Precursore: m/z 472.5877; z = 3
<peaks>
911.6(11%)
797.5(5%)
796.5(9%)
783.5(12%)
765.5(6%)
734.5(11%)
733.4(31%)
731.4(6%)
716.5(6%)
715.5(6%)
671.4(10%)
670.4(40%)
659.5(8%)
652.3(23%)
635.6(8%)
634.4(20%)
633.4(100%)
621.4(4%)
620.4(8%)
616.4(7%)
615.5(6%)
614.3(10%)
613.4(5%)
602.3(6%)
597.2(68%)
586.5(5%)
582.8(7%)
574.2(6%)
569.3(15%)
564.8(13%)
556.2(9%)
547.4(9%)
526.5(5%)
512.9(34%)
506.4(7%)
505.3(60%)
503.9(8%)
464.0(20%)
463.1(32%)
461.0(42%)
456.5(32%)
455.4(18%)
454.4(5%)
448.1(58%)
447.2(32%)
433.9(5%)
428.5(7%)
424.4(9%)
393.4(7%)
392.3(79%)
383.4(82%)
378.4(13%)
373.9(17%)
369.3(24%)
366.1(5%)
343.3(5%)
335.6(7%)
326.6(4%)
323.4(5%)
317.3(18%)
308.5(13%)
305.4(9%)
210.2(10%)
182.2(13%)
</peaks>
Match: NPQTGATIQISASK (confidence 99%)
Theoretical neutral mass: 1414.7416 Da | Precursor error: -0.2 ppm | Share of listed intensity explained: 56% | Bonds covered: 6 of 13 | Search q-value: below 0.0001 | Order not fixed by the main ion series: N1-A6, A12-K14
Fragment ions: 505.3 is y5+, 633.4 is y6+ +Q, 317.3 is y6++, 373.9 is y7++ +I, 424.4 is y8++ +T, 569.3 is b6+, 670.4 is b7+ +T, 335.6 is b7++, 783.5 is b8+ +I, 911.6 is b9+ +Q, 456.5 is b9++, 512.9 is b10++ +I, 556.2 is b11++ +S, 616.4 is y6-NH3+, 652.3 is b7-H2O+, 765.5 is b8-H2O+, 383.4 is b8-H2O++, 447.2 is b9-H2O++, 503.9 is b10-H2O++, 547.4 is b11-H2O++, 582.8 is b12-H2O++, 392.3 is b8++ or y4+, 506.4 is y5+ 13C, 634.4 is y6+ 13C, 671.4 is b7+ 13C

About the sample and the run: Species listed for the study: Bathymodiolus thermophilus and Bathymodiolus azoricus. Recorded for this sample: material: gill tissue. The enzyme used for digestion was trypsin. Low-resolution MS/MS; allow 0.5 m/z on fragment masses.